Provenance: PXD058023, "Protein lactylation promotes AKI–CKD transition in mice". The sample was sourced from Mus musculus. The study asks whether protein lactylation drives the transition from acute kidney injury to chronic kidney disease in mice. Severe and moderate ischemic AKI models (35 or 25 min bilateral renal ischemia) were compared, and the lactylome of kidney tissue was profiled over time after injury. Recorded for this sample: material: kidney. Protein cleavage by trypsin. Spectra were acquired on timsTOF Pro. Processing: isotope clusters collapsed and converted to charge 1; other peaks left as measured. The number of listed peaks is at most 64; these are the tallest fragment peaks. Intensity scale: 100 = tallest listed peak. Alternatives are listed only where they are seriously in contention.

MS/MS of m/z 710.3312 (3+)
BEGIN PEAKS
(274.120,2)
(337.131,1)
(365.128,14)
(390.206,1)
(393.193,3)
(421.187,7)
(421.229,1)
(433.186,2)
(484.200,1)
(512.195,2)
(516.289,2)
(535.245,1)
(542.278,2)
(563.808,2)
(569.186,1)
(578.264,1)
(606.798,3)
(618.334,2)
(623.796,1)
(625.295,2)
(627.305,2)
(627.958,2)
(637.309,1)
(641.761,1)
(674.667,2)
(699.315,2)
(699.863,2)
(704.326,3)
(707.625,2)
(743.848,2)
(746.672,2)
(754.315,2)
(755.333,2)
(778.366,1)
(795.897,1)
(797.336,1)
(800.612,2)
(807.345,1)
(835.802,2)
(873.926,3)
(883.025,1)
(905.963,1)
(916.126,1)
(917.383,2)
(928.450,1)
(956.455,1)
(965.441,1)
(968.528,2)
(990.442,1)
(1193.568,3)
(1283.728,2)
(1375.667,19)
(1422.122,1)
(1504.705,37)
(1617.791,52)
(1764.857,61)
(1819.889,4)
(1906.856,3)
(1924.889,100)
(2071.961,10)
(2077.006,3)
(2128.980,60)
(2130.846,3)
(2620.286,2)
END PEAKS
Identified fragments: 1924.889 y15, 1764.857 y14, 2128.980 precursor, 1617.791 y13, 1504.705 y12, 1375.667 y11, 365.128 b3, 2071.961 y16, 421.187 internal-C(cam)FL, 606.798 y10++, 1906.856 y15-H2O, 704.326 precursor-H2O+++, 873.926 y14-H2O++, 516.289 y5, 512.195 b4, 743.848 y12-H2O++, 968.528 y8, 754.315 b6, 917.383 b7, 542.278 y9++, 484.200 a4, 807.345 b12++, 337.131 a3
Best candidate: GFC(cam)FLEYEDHK(hib)TAAQAR
How sure: 85%
Modified residues: carbamidomethylation on C3 and hydroxyisobutyrylation on K11; Calculated mass: 2127.9684 Da; Precursor mass error: +1.6 ppm; From protein: Heterogeneous nuclear ribonucleoprotein Q (Syncrip, Q7TMK9); Position in protein: 287-303; Neutral mass: 2127.972 Da; Stretches of unproven order: H10-T12, A13-R17